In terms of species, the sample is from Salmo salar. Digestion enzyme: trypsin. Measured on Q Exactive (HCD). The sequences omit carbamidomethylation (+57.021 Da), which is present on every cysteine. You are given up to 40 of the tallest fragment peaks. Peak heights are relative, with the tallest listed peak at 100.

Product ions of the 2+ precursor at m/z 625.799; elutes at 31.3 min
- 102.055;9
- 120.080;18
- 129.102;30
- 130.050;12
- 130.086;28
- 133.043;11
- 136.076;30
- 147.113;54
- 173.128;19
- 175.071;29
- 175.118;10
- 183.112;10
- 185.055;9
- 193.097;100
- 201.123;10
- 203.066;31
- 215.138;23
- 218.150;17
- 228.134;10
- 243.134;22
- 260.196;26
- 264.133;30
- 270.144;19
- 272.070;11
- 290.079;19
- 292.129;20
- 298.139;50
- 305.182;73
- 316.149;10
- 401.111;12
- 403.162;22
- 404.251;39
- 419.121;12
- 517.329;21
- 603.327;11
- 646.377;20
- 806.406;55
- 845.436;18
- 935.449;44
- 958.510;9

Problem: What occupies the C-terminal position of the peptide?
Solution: Lysine (K)

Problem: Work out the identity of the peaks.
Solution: 147.113 = y1 +K, 218.150 = y2 +A, 305.182 = y3 +S, 404.251 = y4 +V, 517.329 = y5 +I, 646.377 = y6 +E, 806.406 = y7 +C, 935.449 = y8 +E, 203.066 = b2 +DS, 316.149 = b3 +L, 129.102 = y1-H2O, 130.086 = y1-NH3, 201.123 = y2-NH3, 185.055 = b2-H2O, 298.139 = b3-H2O, 175.071 = a2, 215.138 = internal-LE-CO, 243.134 = internal-LE, 272.070 = internal-EC-H2O, 290.079 = internal-EC, 401.111 = internal-ECE-H2O, 403.162 = internal-LEC, 419.121 = internal-ECE, 102.055 = imm. E, 133.043 = imm. C(cam)

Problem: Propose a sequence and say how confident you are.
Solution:
* DSLECEIVSAK: 0.99

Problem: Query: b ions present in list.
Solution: b2 and b3.

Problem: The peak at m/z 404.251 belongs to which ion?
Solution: Peak m/z 404.251 -> y4: the last 4 residues (VSAK), charge 1+.

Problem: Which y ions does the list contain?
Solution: y1, y2, y3, y4, y5, y6, y7 and y8.